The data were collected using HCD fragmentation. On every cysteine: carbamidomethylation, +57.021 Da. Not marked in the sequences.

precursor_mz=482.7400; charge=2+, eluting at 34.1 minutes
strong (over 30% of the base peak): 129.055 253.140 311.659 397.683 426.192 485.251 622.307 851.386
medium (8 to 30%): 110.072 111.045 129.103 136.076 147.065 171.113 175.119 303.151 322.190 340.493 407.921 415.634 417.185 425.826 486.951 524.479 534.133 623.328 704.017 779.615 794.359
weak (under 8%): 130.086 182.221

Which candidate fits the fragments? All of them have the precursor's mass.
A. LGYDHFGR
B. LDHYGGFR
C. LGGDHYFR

Option C. b and y ions matched in the spectrum: 6 for A, 4 for B and 10 for C.

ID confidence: 90%
Fragment ions: 110.072 is imm(H) | 136.076 is imm(Y) | 171.113 is b2 | 175.119 is y1 | 311.659 is y4++ | 322.190 is y2 | 397.683 is y6++ | 417.185 is y7-H2O++ | 426.192 is y7++ | 485.251 is y3 | 622.307 is y4 | 794.359 is y6 | 851.386 is y7